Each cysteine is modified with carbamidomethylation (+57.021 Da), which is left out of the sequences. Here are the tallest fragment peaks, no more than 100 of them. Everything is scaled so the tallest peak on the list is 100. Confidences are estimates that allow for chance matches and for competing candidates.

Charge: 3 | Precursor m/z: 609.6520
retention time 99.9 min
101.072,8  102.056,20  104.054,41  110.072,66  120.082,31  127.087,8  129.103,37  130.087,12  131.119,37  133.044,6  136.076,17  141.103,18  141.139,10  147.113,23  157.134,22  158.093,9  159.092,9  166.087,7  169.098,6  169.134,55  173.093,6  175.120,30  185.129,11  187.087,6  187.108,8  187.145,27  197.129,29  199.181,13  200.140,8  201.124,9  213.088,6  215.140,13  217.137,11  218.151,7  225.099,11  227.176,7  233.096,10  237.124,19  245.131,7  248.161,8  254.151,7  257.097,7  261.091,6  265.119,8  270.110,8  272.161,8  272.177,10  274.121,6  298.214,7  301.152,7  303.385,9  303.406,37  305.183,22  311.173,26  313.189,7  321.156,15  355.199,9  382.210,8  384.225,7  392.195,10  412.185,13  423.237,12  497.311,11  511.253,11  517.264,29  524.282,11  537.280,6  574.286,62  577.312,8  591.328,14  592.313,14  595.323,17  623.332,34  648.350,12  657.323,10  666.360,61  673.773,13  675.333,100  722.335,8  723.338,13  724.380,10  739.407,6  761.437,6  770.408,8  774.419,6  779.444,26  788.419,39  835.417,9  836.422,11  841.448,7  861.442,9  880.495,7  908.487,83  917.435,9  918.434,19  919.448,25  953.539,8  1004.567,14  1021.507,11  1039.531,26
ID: TAIHTAAIEMLTGPDSAK
Estimated probability: 0.99
PTMs: none; Formula: C78H131N21O27S; Monoisotopic mass: 1825.9244 Da; Mass error: +5.3 ppm; Matched intensity: 55%; Backbone bonds with an ion: 14 of 17; From protein: Hydroxysteroid dehydrogenase-like protein 2 (Hsdl2, Q9VB10); Neutral mass: 1825.934 Da; Residues whose order the peaks leave open: T1-A2, I3-H4, P14-D15
Peak annotations: 102.056 (imm(E)), 104.054 (imm(M)), 110.072 (imm(H)), 129.103 (y1-H2O), 130.087 (y1-NH3), 147.113 (y1), 157.134 (AI-CO internal), 173.093 (b2), 185.129 (AI internal), 187.145 (LT-CO internal), 197.129 (LT-H2O internal), 200.140 (y2-H2O), 201.124 (y2-NH3), 213.088 (PD internal), 215.140 (LT internal), 217.137 (ML-CO internal), 218.151 (y2), 233.096 (EM-CO internal), 245.131 (ML internal), 254.151 (LTG-H2O internal), 261.091 (EM internal), 270.110 (GPD internal), 272.161 (LTG internal), 305.183 (y3), 423.237 (b4), 517.264 (y5), 524.282 (b5), 574.286 (y6), 577.312 (b6-H2O), 595.323 (b6), 648.350 (b7-H2O), 657.323 (y7-H2O), 666.360 (b7), 675.333 (y7), 761.437 (b8-H2O), 770.408 (y8-H2O), 779.444 (b8), 788.419 (y8), 880.495 (a9), 908.487 (b9), 1039.531 (b10)

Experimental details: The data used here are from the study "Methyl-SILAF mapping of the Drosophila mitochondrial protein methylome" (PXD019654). The material is from Drosophila melanogaster. Protein cleavage by trypsin. Fragmentation | HCD.